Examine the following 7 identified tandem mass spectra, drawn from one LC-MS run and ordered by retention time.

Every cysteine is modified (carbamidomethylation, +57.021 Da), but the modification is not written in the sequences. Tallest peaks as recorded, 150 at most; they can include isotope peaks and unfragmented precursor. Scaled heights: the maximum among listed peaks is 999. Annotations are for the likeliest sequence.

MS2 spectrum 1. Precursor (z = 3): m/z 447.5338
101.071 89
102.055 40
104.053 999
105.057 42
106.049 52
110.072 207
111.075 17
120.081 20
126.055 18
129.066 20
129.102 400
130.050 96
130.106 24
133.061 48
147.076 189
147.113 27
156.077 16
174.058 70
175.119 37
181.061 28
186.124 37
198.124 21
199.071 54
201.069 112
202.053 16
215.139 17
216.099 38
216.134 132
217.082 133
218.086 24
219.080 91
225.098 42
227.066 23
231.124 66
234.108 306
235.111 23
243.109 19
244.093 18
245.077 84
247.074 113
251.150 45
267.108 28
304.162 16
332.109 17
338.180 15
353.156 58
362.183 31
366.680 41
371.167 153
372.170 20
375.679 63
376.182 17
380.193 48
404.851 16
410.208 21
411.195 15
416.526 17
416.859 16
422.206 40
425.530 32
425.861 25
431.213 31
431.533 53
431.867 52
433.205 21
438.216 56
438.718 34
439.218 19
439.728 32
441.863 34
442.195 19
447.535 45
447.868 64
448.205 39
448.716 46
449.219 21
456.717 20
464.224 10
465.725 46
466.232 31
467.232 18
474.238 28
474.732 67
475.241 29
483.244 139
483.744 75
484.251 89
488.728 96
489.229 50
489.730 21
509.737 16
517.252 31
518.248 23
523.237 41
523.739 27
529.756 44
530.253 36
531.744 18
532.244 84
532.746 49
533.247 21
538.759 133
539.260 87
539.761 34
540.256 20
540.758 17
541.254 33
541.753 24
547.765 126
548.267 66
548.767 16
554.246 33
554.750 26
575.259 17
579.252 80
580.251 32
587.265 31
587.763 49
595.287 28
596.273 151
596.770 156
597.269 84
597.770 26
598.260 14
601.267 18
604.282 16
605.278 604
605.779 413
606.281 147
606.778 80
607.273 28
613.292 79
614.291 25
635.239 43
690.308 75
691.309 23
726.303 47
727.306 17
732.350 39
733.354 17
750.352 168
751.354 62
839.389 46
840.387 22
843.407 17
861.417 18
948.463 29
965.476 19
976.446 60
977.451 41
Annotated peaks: 147.076 [y1+ +Q], 234.108 [y2+ +S], 371.167 [y3+ +H], 613.292 [y5+ +EI], 750.352 [y6+ +H], 375.679 [y6++], 439.728 [y7++ +K], 965.476 [y8+ +S], 483.244 [y8++], 547.765 [y9++ +E], 605.278 [y10++ +D], 247.074 [b2+ +MD], 554.246 [b9++], 129.066 [y1-H2O+], 130.050 [y1-NH3+], 216.099 [y2-H2O+], 217.082 [y2-NH3+], 353.156 [y3-H2O+], 595.287 [y5-H2O+], 596.273 [y5-NH3+], 861.417 [y7-NH3+], 431.213 [y7-NH3++], 474.238 [y8-H2O++], 474.732 [y8-NH3++], 538.759 [y9-H2O++], 596.770 [y10-NH3++], 219.080 [a2+], 441.863 [p-NH3+++], 447.535 [p+++], 198.124 [int SK-H2O], 216.134 [int SK], 225.098 [int HS], 227.066 [int DE-H2O], 245.077 [int DE], 251.150 [int IH], 267.108 [int HE], 332.109 [int DES], 338.180 [int IHS], 362.183 [int HEI-H2O], 380.193 [int HEI], 517.252 [int HEIH], 101.071 [immonium Q], 102.055 [immonium E], 104.053 [immonium M], 110.072 [immonium H], 105.057 [immonium M M+1], 111.075 [immonium H M+1], 218.086 [y2-NH3+ M+1], 235.111 [y2+ M+1], 372.170 [y3+ M+1], 376.182 [y6++ M+1], 442.195 [p-NH3+++ M+1], 447.868 [p+++ M+1], 448.205 [p+++ M+2], 483.744 [y8++ M+1], 539.260 [y9-H2O++ M+1], 539.761 [y9-H2O++ M+2], 548.267 [y9++ M+1], 548.767 [y9++ M+2], 554.750 [b9++ M+1], 597.269 [y10-NH3++ M+1], 597.770 [y10-NH3++ M+2], 605.779 [y10++ M+1], 606.281 [y10++ M+2], 606.778 [y10++ M+3], 614.291 [y5+ M+1], 751.354 [y6+ M+1]
Match: MDESKHEIHSQ (prob. 99%)

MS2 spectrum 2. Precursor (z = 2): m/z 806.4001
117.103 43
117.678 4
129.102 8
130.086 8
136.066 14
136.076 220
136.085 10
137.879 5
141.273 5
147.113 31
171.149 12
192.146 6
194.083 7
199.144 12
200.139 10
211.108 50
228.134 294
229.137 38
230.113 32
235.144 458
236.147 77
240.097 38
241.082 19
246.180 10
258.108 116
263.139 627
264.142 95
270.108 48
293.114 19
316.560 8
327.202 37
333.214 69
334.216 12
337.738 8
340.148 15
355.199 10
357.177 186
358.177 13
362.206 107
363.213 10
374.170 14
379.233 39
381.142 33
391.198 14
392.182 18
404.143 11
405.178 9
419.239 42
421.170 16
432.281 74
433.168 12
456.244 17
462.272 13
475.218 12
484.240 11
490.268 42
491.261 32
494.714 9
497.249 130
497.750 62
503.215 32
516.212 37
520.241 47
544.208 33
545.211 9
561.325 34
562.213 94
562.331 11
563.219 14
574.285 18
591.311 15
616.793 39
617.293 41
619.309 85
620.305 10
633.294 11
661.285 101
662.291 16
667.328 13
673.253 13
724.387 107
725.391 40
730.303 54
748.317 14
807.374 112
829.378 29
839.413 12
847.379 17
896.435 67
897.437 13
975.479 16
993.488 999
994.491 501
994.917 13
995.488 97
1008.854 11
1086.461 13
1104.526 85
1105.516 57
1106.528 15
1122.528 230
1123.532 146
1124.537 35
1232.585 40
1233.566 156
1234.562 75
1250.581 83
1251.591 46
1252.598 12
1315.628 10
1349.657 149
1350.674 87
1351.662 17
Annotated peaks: 147.113 [y1+ +K], 246.180 [y2+ +V], 333.214 [y3+ +S], 432.281 [y4+ +V], 561.325 [y5+ +E], 724.387 [y6+ +Y], 839.413 [y7+ +D], 896.435 [y8+ +G], 993.488 [y9+ +P], 497.249 [y9++], 1122.528 [y10+ +E], 1250.581 [y11+ +Q], 1349.657 [y12+ +V], 263.139 [b2+ +YV], 362.206 [b3+ +V], 490.268 [b4+ +Q], 619.309 [b5+ +E], 129.102 [y1-H2O+], 130.086 [y1-NH3+], 975.479 [y9-H2O+], 1104.526 [y10-H2O+], 1232.585 [y11-H2O+], 1233.566 [y11-NH3+], 616.793 [y11-H2O++], 235.144 [a2+], 462.272 [a4+], 591.311 [a5+], 171.149 [int VV-CO], 199.144 [int VV], 200.139 [int VQ-CO], 228.134 [int VQ], 230.113 [int QE-CO], 240.097 [int QE-H2O], 258.108 [int QE], 270.108 [int PGD], 293.114 [int YE], 327.202 [int VVQ], 357.177 [int VQE], 374.170 [int YEV-H2O], 392.182 [int YEV], 433.168 [int PGDY], 456.244 [int VVQE], 562.213 [int PGDYE], 661.285 [int PGDYEV], 136.076 [immonium Y], 229.137 [int VQ M+1], 236.147 [a2+ M+1], 264.142 [b2+ M+1], 334.216 [y3+ M+1], 358.177 [int VQE M+1], 363.213 [b3+ M+1], 497.750 [y9++ M+1], 562.331 [y5+ M+1], 563.219 [int PGDYE M+1], 617.293 [y11-H2O++ M+1], 662.291 [int PGDYEV M+1], 725.391 [y6+ M+1], 897.437 [y8+ M+1], 994.491 [y9+ M+1], 995.488 [y9+ M+2], 1123.532 [y10+ M+1], 1124.537 [y10+ M+2], 1234.562 [y11-NH3+ M+1], 1251.591 [y11+ M+1], 1252.598 [y11+ M+2]
Match: YVVQEPGDYEVSVK (prob. 99%)

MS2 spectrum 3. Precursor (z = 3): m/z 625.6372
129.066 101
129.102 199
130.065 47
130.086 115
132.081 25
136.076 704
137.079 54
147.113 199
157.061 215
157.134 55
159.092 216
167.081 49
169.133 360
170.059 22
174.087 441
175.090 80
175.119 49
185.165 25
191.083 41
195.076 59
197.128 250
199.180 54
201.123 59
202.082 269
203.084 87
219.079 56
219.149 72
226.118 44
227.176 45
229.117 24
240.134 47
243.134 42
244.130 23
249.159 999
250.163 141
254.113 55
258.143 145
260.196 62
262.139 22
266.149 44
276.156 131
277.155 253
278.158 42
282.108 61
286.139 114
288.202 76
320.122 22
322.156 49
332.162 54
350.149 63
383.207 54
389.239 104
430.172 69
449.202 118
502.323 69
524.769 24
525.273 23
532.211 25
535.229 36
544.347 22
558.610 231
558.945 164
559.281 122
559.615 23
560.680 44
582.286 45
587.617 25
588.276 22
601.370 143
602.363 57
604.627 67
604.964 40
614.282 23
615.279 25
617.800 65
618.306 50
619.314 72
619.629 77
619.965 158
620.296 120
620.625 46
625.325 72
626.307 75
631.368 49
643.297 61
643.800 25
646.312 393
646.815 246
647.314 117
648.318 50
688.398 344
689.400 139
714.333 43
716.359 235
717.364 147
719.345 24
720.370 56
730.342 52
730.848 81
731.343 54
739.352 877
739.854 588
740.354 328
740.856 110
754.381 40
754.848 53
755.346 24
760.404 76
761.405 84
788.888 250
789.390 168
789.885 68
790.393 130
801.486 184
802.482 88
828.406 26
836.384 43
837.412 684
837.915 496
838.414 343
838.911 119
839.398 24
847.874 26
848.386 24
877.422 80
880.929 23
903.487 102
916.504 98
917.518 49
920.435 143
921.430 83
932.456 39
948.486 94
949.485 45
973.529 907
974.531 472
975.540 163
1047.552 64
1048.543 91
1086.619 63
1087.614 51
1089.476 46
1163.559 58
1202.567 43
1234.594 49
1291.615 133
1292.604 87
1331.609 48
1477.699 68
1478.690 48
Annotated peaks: 147.113 [y1+ +K], 276.156 [y2+ +E], 389.239 [y3+ +L], 502.323 [y4+ +L], 631.368 [y5+ +E], 760.404 [y6+ +E], 920.435 [y7+ +C], 1048.543 [y8+ +K], 524.769 [y8++], 1163.559 [y9+ +D], 582.286 [y9++], 1234.594 [y10+ +A], 617.800 [y10++], 1291.615 [y11+ +G], 646.312 [y11++], 1477.699 [y12+ +W], 739.352 [y12++], 788.888 [y13++ +V], 837.412 [y14++ +P], 558.610 [y14+++], 880.929 [y15++ +S], 202.082 [b2+ +NS], 129.102 [y1-H2O+], 130.086 [y1-NH3+], 258.143 [y2-H2O+], 130.065 [y2-NH3++], 730.342 [y12-H2O++], 828.406 [y14-H2O++], 282.108 [b3-NH3+], 174.087 [a2+], 619.629 [p-H2O+++], 619.965 [p-NH3+++], 383.207 [int PVW], 430.172 [int WGAD], 159.092 [immonium W], 175.090 [a2+ M+1], 203.084 [b2+ M+1], 525.273 [y8++ M+1], 558.945 [y14+++ M+1], 559.281 [y14+++ M+2], 559.615 [y14+++ M+3], 618.306 [y10++ M+1], 620.296 [p-NH3+++ M+1], 646.815 [y11++ M+1], 647.314 [y11++ M+2], 730.848 [y12-H2O++ M+1], 731.343 [y12-H2O++ M+2], 739.854 [y12++ M+1], 740.354 [y12++ M+2], 740.856 [y12++ M+3], 789.390 [y13++ M+1], 789.885 [y13++ M+2], 790.393 [y13++ M+3], 837.915 [y14++ M+1], 838.414 [y14++ M+2], 838.911 [y14++ M+3], 921.430 [y7+ M+1]
Match: NSPVWGADKCEELLEK (prob. 99%)
Probable co-eluting peptide: YLGDLSGGQVLK (2+, m/z 625.34): 260.196 [y2+], 277.155 [b2+], 449.202 [b4+], 544.347 [y5+], 601.370 [y6+], 688.398 [y7+], 801.486 [y8+], 916.504 [y9+], 973.529 [y10+], 1086.619 [y11+]

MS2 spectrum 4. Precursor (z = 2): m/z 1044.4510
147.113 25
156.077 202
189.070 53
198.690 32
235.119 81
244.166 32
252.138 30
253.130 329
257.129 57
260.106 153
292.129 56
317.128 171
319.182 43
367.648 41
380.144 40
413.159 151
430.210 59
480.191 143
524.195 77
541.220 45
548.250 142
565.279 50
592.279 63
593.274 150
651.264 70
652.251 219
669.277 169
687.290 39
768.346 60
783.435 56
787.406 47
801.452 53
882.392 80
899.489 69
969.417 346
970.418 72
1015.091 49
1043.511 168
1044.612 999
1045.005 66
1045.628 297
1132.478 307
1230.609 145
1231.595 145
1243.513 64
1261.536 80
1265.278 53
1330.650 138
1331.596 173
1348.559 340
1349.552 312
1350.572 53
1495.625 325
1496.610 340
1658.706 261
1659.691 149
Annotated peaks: 156.077 [y1+ +H], 253.130 [y2+ +P], 413.159 [y3+ +C], 541.220 [y4+ +Q], 669.277 [y5+ +Q], 768.346 [y6+ +V], 882.392 [y7+ +N], 969.417 [y8+ +S], 1132.478 [y9+ +Y], 1261.536 [y10+ +E], 1348.559 [y11+ +S], 1495.625 [y12+ +F], 1658.706 [y13+ +Y], 430.210 [b4+], 593.274 [b5+ +Y], 235.119 [y2-H2O+], 524.195 [y4-NH3+], 652.251 [y5-NH3+], 1243.513 [y10-H2O+], 565.279 [a5+], 189.070 [int GM], 260.106 [int MQ], 292.129 [int QY], 317.128 [int GMQ], 380.144 [int SEY], 480.191 [int GMQY], 970.418 [y8+ M+1], 1349.552 [y11+ M+1]
Match: IGMQYFSEYSNVQQCPH (prob. 99%)

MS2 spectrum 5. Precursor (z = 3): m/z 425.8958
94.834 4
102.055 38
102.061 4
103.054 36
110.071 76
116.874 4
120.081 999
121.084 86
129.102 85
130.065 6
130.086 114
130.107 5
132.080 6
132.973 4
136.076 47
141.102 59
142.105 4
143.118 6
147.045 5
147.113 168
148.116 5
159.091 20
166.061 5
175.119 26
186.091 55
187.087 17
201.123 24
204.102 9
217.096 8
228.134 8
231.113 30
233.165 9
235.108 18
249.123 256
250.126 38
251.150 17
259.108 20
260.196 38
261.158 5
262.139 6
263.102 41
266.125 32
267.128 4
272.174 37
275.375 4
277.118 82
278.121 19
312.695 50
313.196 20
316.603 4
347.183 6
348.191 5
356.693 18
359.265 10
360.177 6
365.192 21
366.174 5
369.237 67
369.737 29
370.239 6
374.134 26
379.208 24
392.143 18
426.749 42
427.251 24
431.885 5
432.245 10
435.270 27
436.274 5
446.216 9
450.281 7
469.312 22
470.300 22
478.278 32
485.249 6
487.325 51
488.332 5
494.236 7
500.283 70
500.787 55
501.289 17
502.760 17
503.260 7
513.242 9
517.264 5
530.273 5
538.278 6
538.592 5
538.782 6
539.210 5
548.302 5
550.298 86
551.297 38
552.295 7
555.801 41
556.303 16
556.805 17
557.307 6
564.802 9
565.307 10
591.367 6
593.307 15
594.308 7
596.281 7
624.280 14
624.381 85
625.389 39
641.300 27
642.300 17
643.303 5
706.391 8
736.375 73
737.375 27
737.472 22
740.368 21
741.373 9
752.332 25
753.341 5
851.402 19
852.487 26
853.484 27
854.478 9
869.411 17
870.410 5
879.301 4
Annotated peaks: 147.113 [y1+ +K], 260.196 [y2+ +I], 359.265 [y3+ +V], 487.325 [y4+ +Q], 624.381 [y5+ +H], 312.695 [y5++], 737.472 [y6+ +I], 369.237 [y6++], 852.487 [y7+ +D], 500.283 [y8++ +F], 564.802 [y9++ +E], 277.118 [b2+ +FE], 539.210 [b4+ +FD], 129.102 [y1-H2O+], 130.086 [y1-NH3+], 469.312 [y4-H2O+], 470.300 [y4-NH3+], 555.801 [y9-H2O++], 259.108 [b2-H2O+], 249.123 [a2+], 228.134 [int QV], 235.108 [int FD-CO], 251.150 [int IH], 263.102 [int FD], 266.125 [int HQ], 365.192 [int HQV], 366.174 [int DIH], 374.134 [int EFD-H2O], 379.208 [int IHQ], 392.143 [int EFD], 478.278 [int IHQV], 494.236 [int DIHQ], 513.242 [int FDIH], 102.055 [immonium E], 110.071 [immonium H], 120.081 [immonium F], 121.084 [immonium F M+1], 130.107 [y1-H2O+ M+1], 148.116 [y1+ M+1], 250.126 [a2+ M+1], 267.128 [int HQ M+1], 278.121 [b2+ M+1], 313.196 [y5++ M+1], 369.737 [y6++ M+1], 370.239 [y6++ M+2], 488.332 [y4+ M+1], 500.787 [y8++ M+1], 501.289 [y8++ M+2], 556.303 [y9-H2O++ M+1], 556.805 [y9-H2O++ M+2], 557.307 [y9-H2O++ M+3], 565.307 [y9++ M+1], 625.389 [y5+ M+1], 853.484 [y7+ M+1]
Match: FEFDIHQVIK (prob. 99%)

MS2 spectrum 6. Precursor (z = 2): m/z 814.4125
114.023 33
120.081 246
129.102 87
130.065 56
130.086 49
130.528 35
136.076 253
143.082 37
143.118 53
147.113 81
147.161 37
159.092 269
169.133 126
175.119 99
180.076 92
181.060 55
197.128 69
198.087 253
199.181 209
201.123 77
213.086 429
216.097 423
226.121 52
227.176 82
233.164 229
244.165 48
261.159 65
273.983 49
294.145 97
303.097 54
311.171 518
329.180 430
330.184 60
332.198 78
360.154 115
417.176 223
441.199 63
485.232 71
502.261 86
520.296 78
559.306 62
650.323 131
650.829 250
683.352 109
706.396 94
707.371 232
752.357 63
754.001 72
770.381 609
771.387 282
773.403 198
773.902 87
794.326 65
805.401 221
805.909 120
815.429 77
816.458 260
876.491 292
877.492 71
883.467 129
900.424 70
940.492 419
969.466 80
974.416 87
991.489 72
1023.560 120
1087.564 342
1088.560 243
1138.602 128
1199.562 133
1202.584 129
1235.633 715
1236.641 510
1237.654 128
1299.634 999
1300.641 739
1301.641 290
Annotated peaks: 175.119 [y1+ +R], 520.296 [y4+ +VM[+15.9949]V], 683.352 [y5+ +Y], 770.381 [y6+ +S], 883.467 [y7+ +I], 940.492 [y8+ +G], 1087.564 [y9+ +F], 1202.584 [y10+ +D], 1299.634 [y11+ +P], 650.323 [y11++], 216.097 [b2+ +QS], 329.180 [b3+ +L], 876.491 [y8-CH4SO+], 1023.560 [y9-CH4SO+], 1235.633 [y11-CH4SO+], 198.087 [b2-H2O+], 311.171 [b3-H2O+], 805.401 [p-H2O++], 201.123 [int SL], 213.086 [int PD], 360.154 [int PDF], 417.176 [int PDFG], 120.081 [immonium F], 136.076 [immonium Y], 330.184 [b3+ M+1], 771.387 [y6+ M+1], 805.909 [p-H2O++ M+1], 877.492 [y8-CH4SO+ M+1], 1088.560 [y9+ M+1], 1236.641 [y11-CH4SO+ M+1], 1237.654 [y11-CH4SO+ M+2], 1300.641 [y11+ M+1], 1301.641 [y11+ M+2]
Match: QSLPDFGISYVM[+15.9949]VR (prob. 99%)

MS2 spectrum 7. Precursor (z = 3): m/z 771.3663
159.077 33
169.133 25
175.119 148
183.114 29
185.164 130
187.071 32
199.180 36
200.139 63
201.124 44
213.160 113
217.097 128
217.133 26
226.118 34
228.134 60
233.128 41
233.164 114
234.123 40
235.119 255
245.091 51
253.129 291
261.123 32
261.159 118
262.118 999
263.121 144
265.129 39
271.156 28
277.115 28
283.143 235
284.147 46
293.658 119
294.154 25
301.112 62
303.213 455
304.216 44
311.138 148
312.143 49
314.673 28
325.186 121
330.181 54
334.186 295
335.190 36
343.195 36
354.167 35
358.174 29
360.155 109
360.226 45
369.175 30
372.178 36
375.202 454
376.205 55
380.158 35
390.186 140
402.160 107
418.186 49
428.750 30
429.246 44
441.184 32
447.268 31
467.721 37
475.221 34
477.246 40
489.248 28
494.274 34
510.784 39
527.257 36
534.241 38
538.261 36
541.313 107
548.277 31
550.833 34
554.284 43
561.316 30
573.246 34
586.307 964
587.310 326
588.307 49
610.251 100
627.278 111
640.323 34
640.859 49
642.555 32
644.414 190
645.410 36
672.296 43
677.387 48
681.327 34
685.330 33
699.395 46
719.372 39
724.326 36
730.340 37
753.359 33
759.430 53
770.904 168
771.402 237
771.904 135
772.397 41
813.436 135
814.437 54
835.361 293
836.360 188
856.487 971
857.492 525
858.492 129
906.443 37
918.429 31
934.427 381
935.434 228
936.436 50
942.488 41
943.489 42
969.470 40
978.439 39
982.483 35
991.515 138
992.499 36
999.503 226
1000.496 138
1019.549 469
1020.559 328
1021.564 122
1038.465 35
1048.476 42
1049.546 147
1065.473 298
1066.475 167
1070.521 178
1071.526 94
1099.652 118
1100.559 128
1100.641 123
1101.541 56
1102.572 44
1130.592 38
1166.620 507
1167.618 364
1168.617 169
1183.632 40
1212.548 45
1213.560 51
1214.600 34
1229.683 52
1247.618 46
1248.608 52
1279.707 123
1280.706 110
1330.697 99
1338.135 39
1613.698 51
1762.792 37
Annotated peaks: 253.129 [y2+ +PH], 390.186 [y3+ +H], 586.307 [y5+ +PV], 293.658 [y5++], 699.395 [y6+ +I], 813.436 [y7+ +N], 942.488 [y8+ +E], 999.503 [y9+ +G], 1100.559 [y10+ +T], 1247.618 [y11+ +F], 261.123 [b2+ +YP], 610.251 [b5+ +FDS], 835.361 [b7+ +PQ], 934.427 [b8+ +V], 1065.473 [b9+ +M], 1212.548 [b10+ +F], 1613.698 [b14+], 235.119 [y2-H2O+], 372.178 [y3-H2O+], 982.483 [y9-NH3+], 681.327 [y12-NH3++], 233.128 [a2+], 301.112 [int GEN], 325.186 [int PQV], 334.186 [int PVH], 360.155 [int PFD], 402.160 [int TGEN], 672.296 [int PFDSPQ], 335.190 [int PVH M+1], 587.310 [y5+ M+1], 814.437 [y7+ M+1], 836.360 [b7+ M+1], 935.434 [b8+ M+1], 936.436 [b8+ M+2], 943.489 [y8+ M+1], 1066.475 [b9+ M+1], 1213.560 [b10+ M+1]
Match: YPFDSPQVMFTGENIPVHPH (prob. 95%)

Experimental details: Species sampled: Homo sapiens. Spectra were acquired by HCD fragmentation.